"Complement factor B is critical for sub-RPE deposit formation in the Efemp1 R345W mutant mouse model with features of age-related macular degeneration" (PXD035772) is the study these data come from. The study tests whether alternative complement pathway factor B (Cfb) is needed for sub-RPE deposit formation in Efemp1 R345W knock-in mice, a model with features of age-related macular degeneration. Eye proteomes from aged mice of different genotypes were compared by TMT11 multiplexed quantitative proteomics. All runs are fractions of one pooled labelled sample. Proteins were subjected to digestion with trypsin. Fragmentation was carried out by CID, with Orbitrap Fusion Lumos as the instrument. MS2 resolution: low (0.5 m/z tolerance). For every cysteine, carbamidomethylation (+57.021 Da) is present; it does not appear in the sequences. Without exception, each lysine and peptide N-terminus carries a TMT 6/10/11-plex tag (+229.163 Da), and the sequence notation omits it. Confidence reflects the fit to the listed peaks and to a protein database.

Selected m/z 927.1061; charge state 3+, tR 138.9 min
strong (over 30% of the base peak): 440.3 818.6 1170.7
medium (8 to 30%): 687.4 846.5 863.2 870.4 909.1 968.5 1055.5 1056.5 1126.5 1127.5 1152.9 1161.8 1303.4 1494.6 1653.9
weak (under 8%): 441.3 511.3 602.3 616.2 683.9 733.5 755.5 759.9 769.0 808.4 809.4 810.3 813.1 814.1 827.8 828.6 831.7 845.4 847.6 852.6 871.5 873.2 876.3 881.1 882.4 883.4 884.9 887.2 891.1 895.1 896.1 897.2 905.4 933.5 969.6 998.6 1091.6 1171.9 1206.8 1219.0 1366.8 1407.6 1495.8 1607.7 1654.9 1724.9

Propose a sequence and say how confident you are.
LSTAMLSSADCSTVAGQDEDAPPAR
Confidence: secure, 99%
Other possibilities: none

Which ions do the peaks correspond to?
y_4 at 440.3, y_5 at 511.3, y_7 at 755.5, y_8 at 870.4, y_9 at 998.6, y_10 at 1055.5, y_11 at 1126.5, b_4 at 602.3, b_5 at 733.5, b_6 at 846.5, b_7 at 933.5, b_9 at 1091.6, b_10 at 1206.8, b_11 at 1366.8, b_14 at 1653.9, b_15 at 1724.9, b_15^2+ at 863.2, b_21^2+ at 1170.7, b_24^2+ at 1303.4, b_13-H2O^2+ at 769.0, b_14-H2O^2+ at 818.6, b_21-H2O^2+ at 1161.8, y_4 isotope at 441.3, b_6 isotope at 847.6, y_8 isotope at 871.5, y_10 isotope at 1056.5, y_11 isotope at 1127.5, b_14 isotope at 1654.9